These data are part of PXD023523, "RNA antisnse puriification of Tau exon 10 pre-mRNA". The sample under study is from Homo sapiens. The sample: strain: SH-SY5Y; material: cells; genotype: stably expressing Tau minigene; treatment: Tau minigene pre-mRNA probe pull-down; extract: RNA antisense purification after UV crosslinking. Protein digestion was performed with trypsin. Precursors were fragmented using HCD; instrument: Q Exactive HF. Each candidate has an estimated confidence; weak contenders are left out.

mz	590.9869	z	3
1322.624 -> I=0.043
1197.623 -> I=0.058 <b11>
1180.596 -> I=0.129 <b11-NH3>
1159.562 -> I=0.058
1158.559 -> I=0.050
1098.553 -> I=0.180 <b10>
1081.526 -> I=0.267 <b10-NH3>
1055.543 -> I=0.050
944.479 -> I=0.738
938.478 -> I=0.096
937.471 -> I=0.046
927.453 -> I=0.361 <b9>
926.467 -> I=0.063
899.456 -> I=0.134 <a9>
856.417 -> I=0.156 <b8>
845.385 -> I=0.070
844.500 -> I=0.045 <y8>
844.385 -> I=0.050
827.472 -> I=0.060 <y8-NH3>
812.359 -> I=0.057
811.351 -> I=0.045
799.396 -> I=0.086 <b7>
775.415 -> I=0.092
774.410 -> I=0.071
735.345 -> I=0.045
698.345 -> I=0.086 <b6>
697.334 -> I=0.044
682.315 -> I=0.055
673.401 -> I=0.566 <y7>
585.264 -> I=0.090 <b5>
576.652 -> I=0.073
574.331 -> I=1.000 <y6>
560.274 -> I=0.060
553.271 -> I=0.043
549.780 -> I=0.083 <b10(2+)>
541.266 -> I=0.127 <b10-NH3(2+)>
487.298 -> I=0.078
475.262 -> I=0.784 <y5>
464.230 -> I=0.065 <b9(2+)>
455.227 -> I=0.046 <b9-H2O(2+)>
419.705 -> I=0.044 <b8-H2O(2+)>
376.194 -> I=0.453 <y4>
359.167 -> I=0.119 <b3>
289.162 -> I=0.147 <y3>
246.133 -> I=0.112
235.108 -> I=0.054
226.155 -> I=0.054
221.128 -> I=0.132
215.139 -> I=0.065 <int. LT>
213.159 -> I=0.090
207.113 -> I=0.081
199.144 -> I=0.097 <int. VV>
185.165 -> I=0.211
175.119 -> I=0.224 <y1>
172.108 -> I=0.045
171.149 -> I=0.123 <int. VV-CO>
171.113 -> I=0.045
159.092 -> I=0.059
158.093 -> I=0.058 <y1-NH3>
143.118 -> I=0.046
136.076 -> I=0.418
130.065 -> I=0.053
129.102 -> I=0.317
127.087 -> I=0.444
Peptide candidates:
  SDRPELTGAK(carb)VVVSGGR (prob. 90%)
Molecular formula: C73H127N25O26
Share of listed intensity explained: 58%
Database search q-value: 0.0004
Protein: Electron transfer flavoprotein subunit alpha, mitochondrial (ETFA, P13804)
Location: 207-223
Organism: Homo sapiens
Order not fixed by the main ion series: S1-R3, P4-E5